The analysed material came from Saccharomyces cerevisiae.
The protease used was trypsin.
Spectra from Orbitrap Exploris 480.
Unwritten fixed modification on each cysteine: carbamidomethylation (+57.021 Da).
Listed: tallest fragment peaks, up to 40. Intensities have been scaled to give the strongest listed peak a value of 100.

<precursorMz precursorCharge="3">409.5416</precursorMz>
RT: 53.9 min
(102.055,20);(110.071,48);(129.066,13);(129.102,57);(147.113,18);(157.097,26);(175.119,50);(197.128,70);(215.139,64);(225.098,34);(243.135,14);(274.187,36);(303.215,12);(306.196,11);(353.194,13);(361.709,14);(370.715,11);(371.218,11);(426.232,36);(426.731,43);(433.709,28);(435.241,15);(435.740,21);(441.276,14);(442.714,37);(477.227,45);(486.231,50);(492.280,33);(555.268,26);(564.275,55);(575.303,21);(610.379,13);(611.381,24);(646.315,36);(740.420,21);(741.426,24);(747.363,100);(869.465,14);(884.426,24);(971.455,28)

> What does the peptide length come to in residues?
A total of 11 residues.

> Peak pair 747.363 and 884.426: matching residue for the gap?
The step is 137.063; histidine (H) has residue mass 137.059 and matches it.

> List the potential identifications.
VGVSHTNEEVR, very high

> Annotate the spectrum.
E immonium = 102.06; H immonium = 110.07; a2 = 129.10; b2 = 157.10; y1 = 175.12; int. SH = 225.10; y2 = 274.19; y7-H2O^2 = 433.71; y7^2 = 442.71; y8^2 = 486.23; y10-H2O^2 = 555.27; y10^2 = 564.28; y5 = 646.32; y6 = 747.36; y7 = 884.43; y8 = 971.46

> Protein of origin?
Cytochrome c1, heme protein, mitochondrial (CYT1, P07143), residues 116 to 126.

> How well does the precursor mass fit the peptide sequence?
Referenced to the computed m/z of 409.5423, the error is -1.7 ppm.

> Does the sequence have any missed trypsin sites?
There are none.

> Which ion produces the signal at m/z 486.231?
m/z 486.231 is labelled y8^2, which refers to the last 8 residues (SHTNEEVR), charge 2+.